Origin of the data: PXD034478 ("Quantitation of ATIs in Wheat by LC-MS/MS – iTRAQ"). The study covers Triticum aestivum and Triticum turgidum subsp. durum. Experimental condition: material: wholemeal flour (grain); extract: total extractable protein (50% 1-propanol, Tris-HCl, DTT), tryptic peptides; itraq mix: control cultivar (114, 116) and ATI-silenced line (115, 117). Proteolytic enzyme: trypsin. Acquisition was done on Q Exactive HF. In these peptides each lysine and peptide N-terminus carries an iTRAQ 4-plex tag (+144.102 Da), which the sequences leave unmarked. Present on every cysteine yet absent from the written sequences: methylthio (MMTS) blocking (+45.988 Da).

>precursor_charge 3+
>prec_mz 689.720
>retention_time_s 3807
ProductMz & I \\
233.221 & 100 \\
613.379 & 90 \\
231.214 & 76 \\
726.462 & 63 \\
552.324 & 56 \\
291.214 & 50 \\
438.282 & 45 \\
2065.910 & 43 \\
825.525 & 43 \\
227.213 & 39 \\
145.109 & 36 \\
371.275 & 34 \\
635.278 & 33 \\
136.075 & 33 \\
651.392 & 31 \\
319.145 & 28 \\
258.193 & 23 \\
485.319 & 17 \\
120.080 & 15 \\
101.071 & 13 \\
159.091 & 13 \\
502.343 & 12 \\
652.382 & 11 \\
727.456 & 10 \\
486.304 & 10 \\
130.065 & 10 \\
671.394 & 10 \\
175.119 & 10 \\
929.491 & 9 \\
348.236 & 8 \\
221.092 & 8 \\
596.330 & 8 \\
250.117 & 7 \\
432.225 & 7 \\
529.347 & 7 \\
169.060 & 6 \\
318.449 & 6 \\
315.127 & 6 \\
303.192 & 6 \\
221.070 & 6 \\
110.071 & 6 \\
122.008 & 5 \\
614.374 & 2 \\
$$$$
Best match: LLNQLVEGQNYVNFK
Certainty: very high
Next best: none
Calculated mass: 2066.1404 Da | Matched intensity: 53% | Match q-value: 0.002 | Observed mass: 2066.138 Da
Matched peaks:
* 101.071 = immonium Q
* 120.080 = immonium F
* 136.075 = immonium Y
* 145.109 = intact tag
* 258.193 = b1
* 291.214 = y1
* 315.127 = internal-EGQ
* 371.275 = b2
* 438.282 = y2
* 485.319 = b3
* 552.324 = y3
* 613.379 = b4
* 651.392 = y4
* 726.462 = b5
* 825.525 = b6